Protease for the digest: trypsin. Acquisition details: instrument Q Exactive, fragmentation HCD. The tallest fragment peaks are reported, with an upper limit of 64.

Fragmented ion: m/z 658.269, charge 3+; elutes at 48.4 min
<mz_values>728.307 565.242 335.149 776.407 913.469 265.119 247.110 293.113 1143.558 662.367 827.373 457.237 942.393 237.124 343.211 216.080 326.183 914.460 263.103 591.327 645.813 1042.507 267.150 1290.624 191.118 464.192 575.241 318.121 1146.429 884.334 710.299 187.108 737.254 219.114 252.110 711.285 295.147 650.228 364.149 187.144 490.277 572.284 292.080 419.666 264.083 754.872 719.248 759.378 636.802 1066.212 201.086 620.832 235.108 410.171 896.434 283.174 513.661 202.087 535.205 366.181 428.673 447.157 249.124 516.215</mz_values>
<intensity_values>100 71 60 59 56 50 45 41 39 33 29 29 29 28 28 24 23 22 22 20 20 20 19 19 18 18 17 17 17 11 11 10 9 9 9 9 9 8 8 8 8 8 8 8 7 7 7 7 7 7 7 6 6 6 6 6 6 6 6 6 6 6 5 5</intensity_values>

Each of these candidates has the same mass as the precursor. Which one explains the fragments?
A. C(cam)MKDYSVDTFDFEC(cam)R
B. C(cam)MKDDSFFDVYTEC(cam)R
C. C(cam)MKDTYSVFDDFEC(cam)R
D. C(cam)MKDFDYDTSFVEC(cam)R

B, sequence C(cam)MKDDSFFDVYTEC(cam)R. Totals of matched b and y ions: 4 for A, 12 for B, 4 for C and 4 for D.

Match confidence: 99%
Interpreted peaks: 264.08: a2 | 292.08: b2 | 318.12: y2-NH3 | 335.15: y2 | 410.17: int(FFD) | 447.16: y3-NH3 | 464.19: y3 | 535.21: b4 | 565.24: y4 | 650.23: b5 | 710.30: y5-H2O | 711.29: y5-NH3 | 719.25: b6-H2O | 728.31: y5 | 737.25: b6 | 827.37: y6 | 884.33: b7 | 942.39: y7 | 1146.43: b9